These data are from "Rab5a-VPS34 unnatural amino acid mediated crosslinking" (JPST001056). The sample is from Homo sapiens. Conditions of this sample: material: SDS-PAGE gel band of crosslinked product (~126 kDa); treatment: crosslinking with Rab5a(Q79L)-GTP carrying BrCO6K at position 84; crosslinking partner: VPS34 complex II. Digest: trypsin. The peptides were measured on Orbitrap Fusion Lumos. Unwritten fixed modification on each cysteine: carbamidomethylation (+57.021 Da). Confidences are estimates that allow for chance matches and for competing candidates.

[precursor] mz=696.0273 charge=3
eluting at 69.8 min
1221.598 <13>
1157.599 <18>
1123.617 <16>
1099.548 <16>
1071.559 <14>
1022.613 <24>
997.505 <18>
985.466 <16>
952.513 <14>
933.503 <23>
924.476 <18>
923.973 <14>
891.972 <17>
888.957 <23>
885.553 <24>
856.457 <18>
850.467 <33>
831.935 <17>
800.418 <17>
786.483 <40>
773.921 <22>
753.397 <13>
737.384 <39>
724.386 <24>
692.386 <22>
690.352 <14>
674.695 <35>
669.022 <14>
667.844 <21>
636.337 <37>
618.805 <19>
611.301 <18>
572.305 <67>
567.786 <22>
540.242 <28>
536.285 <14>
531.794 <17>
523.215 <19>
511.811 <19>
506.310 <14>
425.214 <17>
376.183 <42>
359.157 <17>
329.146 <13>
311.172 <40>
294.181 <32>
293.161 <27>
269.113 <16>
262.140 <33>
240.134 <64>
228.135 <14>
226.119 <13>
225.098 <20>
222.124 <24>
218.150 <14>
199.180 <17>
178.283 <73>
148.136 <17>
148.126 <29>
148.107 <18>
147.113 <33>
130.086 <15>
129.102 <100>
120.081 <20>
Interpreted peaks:
| m/z | ion |
|---|---|
| 147.113 | y1 |
| 262.140 | y2 |
| 376.183 | y3 |
| 636.337 | y5 |
| 737.384 | y6 |
| 850.467 | y7 |
| 997.505 | y8 |
| 567.786 | y9++ |
| 1221.598 | y10 |
| 611.301 | y10++ |
| 667.844 | y11++ |
| 724.386 | y12++ |
| 773.921 | y13++ |
| 923.973 | y16++ |
| 240.134 | b2 |
| 311.172 | b3 |
| 425.214 | b4 |
| 540.242 | b5 |
| 952.513 | b9 |
| 618.805 | b11++ |
| 129.102 | y1-H2O |
| 130.086 | y1-NH3 |
| 359.157 | y3-NH3 |
| 933.503 | y8-CH4SO |
| 1157.599 | y10-CH4SO |
| 692.386 | y12-CH4SO++ |
| 891.972 | y16-CH4SO++ |
| 222.124 | b2-H2O |
| 293.161 | b3-H2O |
| 523.215 | b5-NH3 |
| 1071.559 | b10-H2O |
| 536.285 | b10-H2O++ |
| 674.695 | precursor-CH4SO+++ |
| 690.352 | precursor-NH3+++ |
| 225.098 | internal SH |
| 228.135 | internal LN |
| 329.146 | internal NDV |
| 120.081 | Imm-F |
| 924.476 | y16++ isotope |
Call: (-17.03)-QKANDVLLSHM(+15.99)ITFLNDK (99%)
Theoretical neutral mass: 2085.0565 Da
Precursor mass error: +1.7 ppm
Share of listed intensity explained: 63%
Bond coverage: 15 of 17
Measured neutral mass: 2085.060 Da
Residues the ladder does not order: Q1-K2, F14-L15